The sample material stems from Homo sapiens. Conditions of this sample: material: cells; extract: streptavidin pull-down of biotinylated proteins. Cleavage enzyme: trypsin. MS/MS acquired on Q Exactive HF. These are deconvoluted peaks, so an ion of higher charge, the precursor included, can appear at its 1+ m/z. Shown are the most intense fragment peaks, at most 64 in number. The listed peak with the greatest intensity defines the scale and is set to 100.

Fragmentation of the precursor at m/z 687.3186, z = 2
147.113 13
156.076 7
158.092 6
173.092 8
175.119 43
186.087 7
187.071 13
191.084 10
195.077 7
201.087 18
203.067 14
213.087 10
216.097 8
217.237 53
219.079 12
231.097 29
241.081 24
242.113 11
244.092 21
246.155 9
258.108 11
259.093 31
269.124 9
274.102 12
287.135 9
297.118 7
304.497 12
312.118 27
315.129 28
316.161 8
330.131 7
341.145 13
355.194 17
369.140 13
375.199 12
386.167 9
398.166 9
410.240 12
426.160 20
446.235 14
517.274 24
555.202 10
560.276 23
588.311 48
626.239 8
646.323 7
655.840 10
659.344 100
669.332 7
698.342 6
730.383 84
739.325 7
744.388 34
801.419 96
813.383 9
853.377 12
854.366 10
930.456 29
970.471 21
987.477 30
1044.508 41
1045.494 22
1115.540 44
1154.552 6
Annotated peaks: y7 (659.34) | y9 (801.42) | y8 (730.38) | y6 (588.31) | y13 (1115.54) | y1 (175.12) | y12 (1044.51) | b2 (259.09) | y11 (987.48) | y10 (930.46) | a2 (231.10) | EAGG internal (315.13) | b3-H2O (312.12) | y5 (517.27) | b2-H2O (241.08) | y11-NH3 (970.47) | GGE internal (244.09) | b5-H2O (426.16) | EA internal (201.09) | y4 (446.24) | GE internal (187.07) | b4-H2O (369.14) | y3 (375.20) | EAG internal (258.11) | b6-H2O (555.20) | y2-NH3 (287.14) | b7-H2O (626.24) | EA-CO internal (173.09) | b3 (330.13) | AGG internal (186.09) | y1-NH3 (158.09)
Suggested sequence: EEAGGEAAAAAAAER
Confidence: firm, 99%
Mods: none; Chemical formula: C54H88N18O24; Share of listed intensity explained: 68%; Bond coverage: 12 of 14; Precursor neutral mass: 1372.623 Da; Order not fixed by the main ion series: A13-E14